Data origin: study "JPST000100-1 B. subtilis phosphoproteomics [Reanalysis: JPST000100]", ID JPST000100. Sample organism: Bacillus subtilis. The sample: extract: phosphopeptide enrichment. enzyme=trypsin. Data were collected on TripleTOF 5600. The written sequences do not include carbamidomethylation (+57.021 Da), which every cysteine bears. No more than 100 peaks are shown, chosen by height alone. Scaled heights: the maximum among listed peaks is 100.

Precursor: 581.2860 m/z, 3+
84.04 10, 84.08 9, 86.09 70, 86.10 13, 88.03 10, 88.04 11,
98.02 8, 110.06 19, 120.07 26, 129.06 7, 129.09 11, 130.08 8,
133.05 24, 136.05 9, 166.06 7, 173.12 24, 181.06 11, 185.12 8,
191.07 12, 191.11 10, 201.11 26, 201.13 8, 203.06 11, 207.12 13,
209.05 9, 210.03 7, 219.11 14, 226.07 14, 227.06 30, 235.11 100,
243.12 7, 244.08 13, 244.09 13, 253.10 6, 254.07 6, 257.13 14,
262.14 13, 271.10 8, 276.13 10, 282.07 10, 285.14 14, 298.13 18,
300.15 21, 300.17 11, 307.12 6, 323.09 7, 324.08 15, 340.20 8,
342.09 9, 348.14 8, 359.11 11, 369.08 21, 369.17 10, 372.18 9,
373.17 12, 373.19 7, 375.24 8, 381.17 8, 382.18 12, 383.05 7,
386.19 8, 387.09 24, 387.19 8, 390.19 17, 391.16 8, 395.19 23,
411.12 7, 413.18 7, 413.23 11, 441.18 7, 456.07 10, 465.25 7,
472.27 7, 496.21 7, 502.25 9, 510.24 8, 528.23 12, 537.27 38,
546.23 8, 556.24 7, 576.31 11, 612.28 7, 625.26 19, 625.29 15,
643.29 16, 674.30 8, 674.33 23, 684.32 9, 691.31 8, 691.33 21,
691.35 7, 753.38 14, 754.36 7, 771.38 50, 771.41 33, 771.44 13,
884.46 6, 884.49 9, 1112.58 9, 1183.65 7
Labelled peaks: 262.14 y(2), 390.19 y(3), 537.27 y(4), 674.33 y(5), 771.38 y(6), 386.19 y(6)^2, 884.46 y(7), 1112.58 y(9), 244.09 b(2), 372.18 y(3)-H2O, 373.17 y(3)-NH3, 753.38 y(6)-H2O, 754.36 y(6)-NH3, 342.09 b(3)-NH3, 86.10 immonium L/I
Plausible peptides: {"DQDSLADIIPHFQDK": "99%"}
Chemical formula: C76H116N20O27; Monoisotopic mass: 1740.8319 Da; Error: +2.5 ppm; Explained intensity: 17%; Bond coverage: 8 of 14; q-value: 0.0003; Measured neutral mass: 1740.836 Da; Residues the ladder does not order: D1-Q2, D3-A6, D7-I8, D14-K15